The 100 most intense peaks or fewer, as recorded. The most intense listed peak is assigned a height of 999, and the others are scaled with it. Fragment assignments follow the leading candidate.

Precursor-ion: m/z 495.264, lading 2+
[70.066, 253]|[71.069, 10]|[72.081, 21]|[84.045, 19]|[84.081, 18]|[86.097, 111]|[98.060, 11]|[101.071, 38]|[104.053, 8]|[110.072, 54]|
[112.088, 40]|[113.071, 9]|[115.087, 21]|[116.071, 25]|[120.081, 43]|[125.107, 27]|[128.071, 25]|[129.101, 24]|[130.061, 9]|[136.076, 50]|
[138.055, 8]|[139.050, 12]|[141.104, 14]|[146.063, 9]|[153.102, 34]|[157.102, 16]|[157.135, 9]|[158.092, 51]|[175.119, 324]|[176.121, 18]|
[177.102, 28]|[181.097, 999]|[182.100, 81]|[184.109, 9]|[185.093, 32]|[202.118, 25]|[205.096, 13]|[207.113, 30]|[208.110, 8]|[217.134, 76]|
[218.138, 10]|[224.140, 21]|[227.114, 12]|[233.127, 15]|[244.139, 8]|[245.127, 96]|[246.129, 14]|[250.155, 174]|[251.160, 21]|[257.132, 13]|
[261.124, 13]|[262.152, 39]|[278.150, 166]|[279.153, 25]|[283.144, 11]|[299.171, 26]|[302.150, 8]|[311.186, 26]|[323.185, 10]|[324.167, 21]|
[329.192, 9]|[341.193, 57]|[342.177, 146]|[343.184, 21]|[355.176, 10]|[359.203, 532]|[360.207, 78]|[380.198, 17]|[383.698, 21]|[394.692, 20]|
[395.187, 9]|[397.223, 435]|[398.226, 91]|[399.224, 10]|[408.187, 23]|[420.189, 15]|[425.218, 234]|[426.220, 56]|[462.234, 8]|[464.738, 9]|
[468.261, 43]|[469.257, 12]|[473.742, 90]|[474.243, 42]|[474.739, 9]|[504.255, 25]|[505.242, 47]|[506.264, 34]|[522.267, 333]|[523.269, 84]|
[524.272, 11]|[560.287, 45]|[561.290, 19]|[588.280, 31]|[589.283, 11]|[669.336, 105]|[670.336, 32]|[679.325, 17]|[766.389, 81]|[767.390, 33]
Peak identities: no ion series assigned
Rank 1: no confident match
Neutral mass: 988.513 Da

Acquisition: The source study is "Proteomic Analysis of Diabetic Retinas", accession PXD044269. Sample source (organism): Mus musculus. Sample conditions: strain: C57BL/6J; material: retina; extract: global proteome (no glycan enrichment). Proteins were digested with trypsin. Spectra from LTQ Orbitrap Velos, fragmentation method HCD.